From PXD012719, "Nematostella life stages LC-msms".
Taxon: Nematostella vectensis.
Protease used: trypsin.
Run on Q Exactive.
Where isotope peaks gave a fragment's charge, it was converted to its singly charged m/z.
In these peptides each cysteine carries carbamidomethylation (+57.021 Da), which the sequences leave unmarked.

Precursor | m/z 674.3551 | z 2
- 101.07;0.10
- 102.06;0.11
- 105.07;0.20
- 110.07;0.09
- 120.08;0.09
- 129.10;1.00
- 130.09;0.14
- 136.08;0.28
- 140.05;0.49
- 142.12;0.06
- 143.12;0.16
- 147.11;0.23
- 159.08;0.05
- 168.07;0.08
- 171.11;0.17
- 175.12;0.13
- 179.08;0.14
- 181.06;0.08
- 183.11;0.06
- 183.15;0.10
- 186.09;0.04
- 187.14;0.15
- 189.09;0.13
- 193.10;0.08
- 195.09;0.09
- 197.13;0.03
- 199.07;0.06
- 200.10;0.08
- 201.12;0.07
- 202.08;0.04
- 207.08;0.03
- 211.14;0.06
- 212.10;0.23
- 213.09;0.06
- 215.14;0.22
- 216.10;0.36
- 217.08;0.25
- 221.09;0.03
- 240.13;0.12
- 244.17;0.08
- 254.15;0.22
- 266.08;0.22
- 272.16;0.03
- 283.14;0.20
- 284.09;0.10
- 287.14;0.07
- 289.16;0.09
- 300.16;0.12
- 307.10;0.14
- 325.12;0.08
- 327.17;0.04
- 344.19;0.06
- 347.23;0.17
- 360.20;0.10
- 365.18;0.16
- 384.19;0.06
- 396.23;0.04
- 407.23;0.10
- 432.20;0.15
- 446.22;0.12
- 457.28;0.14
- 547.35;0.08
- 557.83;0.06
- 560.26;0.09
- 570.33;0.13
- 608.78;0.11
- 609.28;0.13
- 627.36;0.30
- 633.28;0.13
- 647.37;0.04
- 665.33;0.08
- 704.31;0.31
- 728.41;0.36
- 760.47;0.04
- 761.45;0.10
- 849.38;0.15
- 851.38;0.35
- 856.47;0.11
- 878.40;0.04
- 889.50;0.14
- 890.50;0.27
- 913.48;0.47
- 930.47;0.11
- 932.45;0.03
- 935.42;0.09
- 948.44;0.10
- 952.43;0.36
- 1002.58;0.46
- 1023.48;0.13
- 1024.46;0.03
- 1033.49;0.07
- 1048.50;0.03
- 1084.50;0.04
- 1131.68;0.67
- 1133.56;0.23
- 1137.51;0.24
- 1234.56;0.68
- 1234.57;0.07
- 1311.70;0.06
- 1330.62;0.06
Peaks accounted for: 175.12 (y1), 289.16 (y2), 360.20 (y3), 570.33 (y5), 627.36 (y6), 728.41 (y7), 856.47 (y8), 913.48 (y9), 1133.56 (y11), 215.14 (b2), 272.16 (b3), 197.13 (b2-H2O), 254.15 (b3-H2O), 187.14 (a2), 244.17 (a3), 287.14 (internal-GQT), 384.19 (internal-QTGP), 396.23 (internal-PLAN), 101.07 (Q immonium), 136.08 (Y immonium)
Top hit: LTGYGQTGPLANR (99%)
Mass error: +1.0 ppm | Explained intensity: 21% | Precursor neutral mass: 1346.696 Da